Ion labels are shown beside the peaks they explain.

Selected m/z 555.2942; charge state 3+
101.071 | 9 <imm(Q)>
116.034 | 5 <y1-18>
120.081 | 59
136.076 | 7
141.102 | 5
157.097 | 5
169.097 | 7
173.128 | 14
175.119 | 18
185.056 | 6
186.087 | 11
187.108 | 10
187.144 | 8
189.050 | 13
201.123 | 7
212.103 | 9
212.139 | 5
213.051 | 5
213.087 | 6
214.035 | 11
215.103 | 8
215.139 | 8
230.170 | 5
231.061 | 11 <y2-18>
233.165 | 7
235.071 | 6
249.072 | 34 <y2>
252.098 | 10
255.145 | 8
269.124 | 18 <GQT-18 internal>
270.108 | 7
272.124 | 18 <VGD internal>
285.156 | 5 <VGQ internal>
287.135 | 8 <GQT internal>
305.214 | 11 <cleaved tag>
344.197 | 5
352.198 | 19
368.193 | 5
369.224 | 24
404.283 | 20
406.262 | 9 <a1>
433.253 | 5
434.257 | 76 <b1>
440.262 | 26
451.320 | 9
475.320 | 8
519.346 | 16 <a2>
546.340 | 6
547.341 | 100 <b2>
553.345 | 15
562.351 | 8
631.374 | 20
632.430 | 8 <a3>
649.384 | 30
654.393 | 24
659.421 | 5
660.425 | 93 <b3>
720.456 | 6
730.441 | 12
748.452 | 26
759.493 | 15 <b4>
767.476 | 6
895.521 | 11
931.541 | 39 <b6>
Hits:
#1 [+304.2071]-EILVGDVGQTVDD, probability 99%
Mass error: -1.8 ppm; Intensity explained: 46%; Cleavages seen: 6 of 12; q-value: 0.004; Organism: Homo sapiens; Measured neutral mass: 1662.861 Da; Termini: one end was not made by the enzyme; Order not shown by the fragments: G5-D6, V7-V11

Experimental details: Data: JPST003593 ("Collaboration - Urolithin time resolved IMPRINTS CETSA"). The origin of the sample is Homo sapiens. Experimental condition: strain: HEK293; material: cells; fraction: 2. The digesting enzyme was trypsin. Acquired on Q Exactive with HCD.